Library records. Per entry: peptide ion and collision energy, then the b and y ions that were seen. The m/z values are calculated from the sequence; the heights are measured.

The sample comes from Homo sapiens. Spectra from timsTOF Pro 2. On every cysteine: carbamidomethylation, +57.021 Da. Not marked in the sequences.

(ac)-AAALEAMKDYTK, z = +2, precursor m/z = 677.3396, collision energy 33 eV
1) 498.256 [91] <b5>
2) 526.251 [70] <y4>
3) 569.293 [21] <b6>
4) 828.428 [95] <b8>
5) 856.423 [50] <y7>
6) 985.466 [100] <y8>
7) 1240.624 [60] <y11>

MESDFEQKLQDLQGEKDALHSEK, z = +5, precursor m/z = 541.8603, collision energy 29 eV
1) 342.687 [100] <y6++>
2) 463.149 [39] <b4>
3) 464.248 [52] <y8++>
4) 500.246 [42] <y4>
5) 557.280 [58] <y10++>
6) 613.330 [59] <y5>
7) 621.310 [11] <y11++>
8) 677.852 [41] <y12++>
9) 799.394 [36] <y7>
10) 855.936 [66] <y15++>
11) 919.984 [5] <y16++>
12) 927.489 [12] <y8>
13) 1048.535 [62] <y18++>
14) 1056.532 [39] <y9>
15) 1113.553 [29] <y10>

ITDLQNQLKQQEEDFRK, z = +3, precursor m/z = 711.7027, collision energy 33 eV
1) 443.250 [36] <b4>
2) 540.259 [100] <y8++>
3) 565.309 [33] <y4>
4) 660.849 [49] <y10++>
5) 694.352 [24] <y5>
6) 781.900 [84] <y12++>
7) 845.929 [80] <y13++>
8) 902.471 [43] <y14++>
9) 951.453 [55] <y7>
10) 1010.508 [66] <y16++>
11) 1079.512 [49] <y8>
12) 1320.691 [29] <y10>

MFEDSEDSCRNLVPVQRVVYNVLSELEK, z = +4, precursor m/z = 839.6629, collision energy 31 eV
1) 718.398 [70] <y6>
2) 742.793 [66] <b12++>
3) 792.327 [100] <b13++>
4) 817.467 [17] <y7>
5) 854.287 [20] <b7>
6) 886.999 [98] <y15++>
7) 931.509 [50] <y8>
8) 936.533 [90] <y16++>